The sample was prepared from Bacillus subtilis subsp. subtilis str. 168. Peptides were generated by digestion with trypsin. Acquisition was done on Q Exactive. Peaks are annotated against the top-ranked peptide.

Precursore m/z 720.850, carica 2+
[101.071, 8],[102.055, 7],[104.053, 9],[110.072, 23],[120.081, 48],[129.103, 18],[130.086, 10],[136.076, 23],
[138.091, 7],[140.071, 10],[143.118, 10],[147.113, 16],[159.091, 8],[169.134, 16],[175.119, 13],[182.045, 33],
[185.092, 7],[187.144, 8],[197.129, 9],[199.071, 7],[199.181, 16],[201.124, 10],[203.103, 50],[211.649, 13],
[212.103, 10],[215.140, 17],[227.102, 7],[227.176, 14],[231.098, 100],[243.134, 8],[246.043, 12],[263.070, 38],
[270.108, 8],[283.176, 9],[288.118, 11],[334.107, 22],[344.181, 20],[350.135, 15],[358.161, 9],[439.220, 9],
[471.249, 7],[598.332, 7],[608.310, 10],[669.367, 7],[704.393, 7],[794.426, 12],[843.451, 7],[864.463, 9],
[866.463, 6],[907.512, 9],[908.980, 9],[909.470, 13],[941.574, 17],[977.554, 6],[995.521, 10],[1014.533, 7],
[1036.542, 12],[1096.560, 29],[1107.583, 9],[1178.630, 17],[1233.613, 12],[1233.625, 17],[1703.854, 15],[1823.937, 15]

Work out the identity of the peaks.
| m/z | ion |
|---|---|
| 147.113 | y1 +K |
| 439.220 | y3 +YE |
| 794.426 | y6 +IEL |
| 907.512 | y7 +I |
| 1107.583 | y9 +AE |
| 1178.630 | y10 +A |
| 263.070 | b2 +DM[Oxidation] |
| 334.107 | b3 +A |
| 129.103 | y1-18 |
| 130.086 | y1-17 |
| 199.071 | b2-64 |
| 270.108 | b3-64 |
| 102.055 | imm. E |
| 104.053 | imm. M |
| 136.076 | imm. Y |

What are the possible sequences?
DM[Oxidation]AAEIIELYEK (almost certain, 99%)

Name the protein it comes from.
Lichenan-specific phosphotransferase enzyme IIA component (licA, P46319), residues 90 to 101.